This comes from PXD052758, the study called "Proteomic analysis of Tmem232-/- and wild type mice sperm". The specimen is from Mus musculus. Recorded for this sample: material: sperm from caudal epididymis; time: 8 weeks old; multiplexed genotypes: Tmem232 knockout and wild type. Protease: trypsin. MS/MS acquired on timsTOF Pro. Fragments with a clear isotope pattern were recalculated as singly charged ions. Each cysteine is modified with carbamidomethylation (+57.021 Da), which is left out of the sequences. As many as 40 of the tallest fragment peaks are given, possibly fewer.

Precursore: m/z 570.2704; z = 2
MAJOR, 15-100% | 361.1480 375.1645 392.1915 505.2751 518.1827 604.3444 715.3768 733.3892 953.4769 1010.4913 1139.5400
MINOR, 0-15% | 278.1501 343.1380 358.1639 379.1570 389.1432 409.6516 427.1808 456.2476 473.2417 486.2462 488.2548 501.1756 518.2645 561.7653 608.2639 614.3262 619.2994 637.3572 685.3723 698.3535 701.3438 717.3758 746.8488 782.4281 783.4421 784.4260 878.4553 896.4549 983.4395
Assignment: EGGYEVLNMK 0.99
Modified residues: none
Chemical formula: C49H78N12O17S
Error: -5.8 ppm
Intensity explained: 71%
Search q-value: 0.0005
Source protein: L-lactate dehydrogenase C chain (Ldhc, P00342)
Organism: Mus musculus
Specificity: one end was not made by the enzyme
Peak assignments:
278.1501	y_2
375.1645	y_3-17
389.1432	b_4-18
392.1915	y_3
488.2548	y_4-17
505.2751	y_4
518.1827	b_5-18
561.7653	prec-17^2+
604.3444	y_5
715.3768	y_6-18
733.3892	y_6
878.4553	y_7-18
896.4549	y_7
953.4769	y_8
1010.4913	y_9
1139.5400	prec